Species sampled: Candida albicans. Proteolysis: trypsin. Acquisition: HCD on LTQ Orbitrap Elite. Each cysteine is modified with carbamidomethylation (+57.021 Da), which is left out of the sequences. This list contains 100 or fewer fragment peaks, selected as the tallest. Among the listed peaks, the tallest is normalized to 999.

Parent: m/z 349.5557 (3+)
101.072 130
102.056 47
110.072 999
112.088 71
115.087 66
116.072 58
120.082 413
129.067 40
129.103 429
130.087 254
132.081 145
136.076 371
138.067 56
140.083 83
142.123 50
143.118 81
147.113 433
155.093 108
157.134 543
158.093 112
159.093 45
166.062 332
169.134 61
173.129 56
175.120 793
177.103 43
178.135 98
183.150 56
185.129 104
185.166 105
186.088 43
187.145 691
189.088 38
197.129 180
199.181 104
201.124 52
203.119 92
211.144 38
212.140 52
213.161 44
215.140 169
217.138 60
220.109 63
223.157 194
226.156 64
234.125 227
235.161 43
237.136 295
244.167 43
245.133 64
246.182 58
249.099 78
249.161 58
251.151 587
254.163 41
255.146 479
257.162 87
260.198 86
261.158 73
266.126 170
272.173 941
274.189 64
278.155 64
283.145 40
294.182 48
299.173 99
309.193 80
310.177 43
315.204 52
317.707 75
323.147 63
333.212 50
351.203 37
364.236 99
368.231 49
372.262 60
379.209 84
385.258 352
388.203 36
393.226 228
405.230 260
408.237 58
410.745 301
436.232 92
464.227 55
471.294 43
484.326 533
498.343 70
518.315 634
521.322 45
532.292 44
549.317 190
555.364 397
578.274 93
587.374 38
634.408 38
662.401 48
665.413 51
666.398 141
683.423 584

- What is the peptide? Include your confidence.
  * ILHQGLLPR (prob. 99%)

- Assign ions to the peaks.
  110.072 immonium H, 272.173 y(2), 175.120 y(1), 683.423 y(6), 255.146 y(2)-NH3, 555.364 y(5), 385.258 y(3), 410.745 y(7)(2+), 549.317 b(5), 666.398 y(6)-NH3, 101.072 immonium Q, 158.093 y(1)-NH3, 199.181 a(2), 299.173 internal QGL, 364.236 b(3), 436.232 internal LHQG, 379.209 internal LHQ, 112.088 immonium R-NH3, 498.343 y(4), 323.147 internal HQG, 368.231 y(3)-NH3, 662.401 b(6), 521.322 a(5), 532.292 b(5)-NH3, 254.163 y(2)-H2O, 634.408 a(6)

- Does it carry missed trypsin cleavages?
  There are none.